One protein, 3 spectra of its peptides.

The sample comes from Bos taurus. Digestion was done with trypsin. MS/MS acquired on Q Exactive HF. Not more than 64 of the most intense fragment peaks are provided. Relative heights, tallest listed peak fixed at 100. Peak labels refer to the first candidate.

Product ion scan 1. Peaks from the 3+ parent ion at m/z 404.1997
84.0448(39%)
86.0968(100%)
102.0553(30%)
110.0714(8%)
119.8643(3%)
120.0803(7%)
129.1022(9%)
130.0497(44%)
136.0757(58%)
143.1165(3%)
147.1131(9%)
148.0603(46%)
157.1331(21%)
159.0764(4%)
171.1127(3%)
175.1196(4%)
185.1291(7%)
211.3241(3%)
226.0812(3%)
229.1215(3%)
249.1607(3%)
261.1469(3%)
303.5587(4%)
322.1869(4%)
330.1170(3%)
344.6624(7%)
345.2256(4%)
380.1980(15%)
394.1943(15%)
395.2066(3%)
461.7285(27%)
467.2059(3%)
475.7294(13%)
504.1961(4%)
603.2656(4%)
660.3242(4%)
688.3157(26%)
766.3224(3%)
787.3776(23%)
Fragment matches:
y1 +E 148.0603
y2 +L 261.1469
y5 +HVY 660.3242
b2 +AL 185.1291
b6 688.3157
b6++ 344.6624
b7 +V 787.3776
b7++ 394.1943
b8++ +Y 475.7294
y1-H2O 130.0497
b8-NH3++ 467.2059
a2 157.1331
internal NDHH 504.1961
E-H2O immonium 84.0448
L/I immonium 86.0968
E immonium 102.0553
H immonium 110.0714
Y immonium 136.0757
Best match: ALNDHHVYLE (confident, 99%)

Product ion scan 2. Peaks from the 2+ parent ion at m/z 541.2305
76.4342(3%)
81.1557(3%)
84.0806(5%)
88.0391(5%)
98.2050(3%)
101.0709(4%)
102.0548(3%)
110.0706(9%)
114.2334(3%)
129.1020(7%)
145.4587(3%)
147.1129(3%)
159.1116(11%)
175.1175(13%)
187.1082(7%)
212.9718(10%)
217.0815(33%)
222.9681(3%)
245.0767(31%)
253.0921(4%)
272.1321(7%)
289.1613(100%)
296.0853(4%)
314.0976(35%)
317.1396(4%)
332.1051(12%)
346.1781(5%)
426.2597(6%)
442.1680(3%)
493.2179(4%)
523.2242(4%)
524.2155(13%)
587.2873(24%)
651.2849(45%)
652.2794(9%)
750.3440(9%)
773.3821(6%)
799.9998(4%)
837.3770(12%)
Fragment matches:
y1 +R 175.1175
y2 +N 289.1613
y3 +G 346.1781
y4 +M[Oxidation] 493.2179
y6 +GT 651.2849
y7 +V 750.3440
y8 +S 837.3770
b2 +DE 245.0767
b3 +S 332.1051
y2-NH3 272.1321
y6-CH4SO 587.2873
y6-H2O++ 317.1396
y8-CH4SO 773.3821
b3-H2O 314.0976
a1 88.0391
a2 217.0815
internal SV-CO 159.1116
internal SV 187.1082
E immonium 102.0548
Best match: DESVGTM[Oxidation]GNR (confident, 99%)

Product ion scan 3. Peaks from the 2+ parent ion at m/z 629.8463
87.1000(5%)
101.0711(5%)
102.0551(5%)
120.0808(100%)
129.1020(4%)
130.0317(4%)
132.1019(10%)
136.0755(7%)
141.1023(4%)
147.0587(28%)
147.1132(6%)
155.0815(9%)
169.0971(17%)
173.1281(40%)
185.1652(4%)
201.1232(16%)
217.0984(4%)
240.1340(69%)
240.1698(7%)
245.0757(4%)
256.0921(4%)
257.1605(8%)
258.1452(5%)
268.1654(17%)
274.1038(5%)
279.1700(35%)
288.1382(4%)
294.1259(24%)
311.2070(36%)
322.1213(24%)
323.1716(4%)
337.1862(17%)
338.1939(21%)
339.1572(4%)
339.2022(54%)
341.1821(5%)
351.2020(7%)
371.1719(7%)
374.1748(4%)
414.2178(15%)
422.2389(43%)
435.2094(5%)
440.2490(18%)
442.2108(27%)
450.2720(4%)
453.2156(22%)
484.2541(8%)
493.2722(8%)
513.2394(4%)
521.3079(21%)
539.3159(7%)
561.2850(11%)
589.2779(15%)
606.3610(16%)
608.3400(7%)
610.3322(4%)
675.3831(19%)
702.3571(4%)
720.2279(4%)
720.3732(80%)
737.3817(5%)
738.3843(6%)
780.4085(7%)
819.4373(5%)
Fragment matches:
y1 +L 132.1019
y2 +F 279.1700
y3 +C[Propionamide] 453.2156
y6 +PGI 720.3732
y7 +V 819.4373
b2 +TV 201.1232
b5 +PAA 440.2490
b6 +V 539.3159
b4-H2O 351.2020
b5-H2O 422.2389
b6-H2O 521.3079
b8-H2O 675.3831
a2 173.1281
internal PA-CO 141.1023
internal PG 155.0815
internal PA 169.0971
internal PAA 240.1340
internal VPA 268.1654
internal IC[Propionamide] 288.1382
internal C[Propionamide]F-CO 294.1259
internal C[Propionamide]F 322.1213
internal VPAA 339.2022
internal PGIC[Propionamide] 442.2108
internal PAAVPG 493.2722
internal PGIC[Propionamide]F 589.2779
F immonium 120.0808
Best match: TVPAAVPGIC[Propionamide]FL (confident, 99%)

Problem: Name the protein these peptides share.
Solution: Fructose-bisphosphate aldolase B (ALDOB, Q3T0S5).

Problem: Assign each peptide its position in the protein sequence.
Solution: DESVGTMGNR (34-43), ALNDHHVYLE (216-225), TVPAAVPGICFL (260-271).

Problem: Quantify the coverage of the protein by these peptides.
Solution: Covered: 32 of 364 residues = 9%.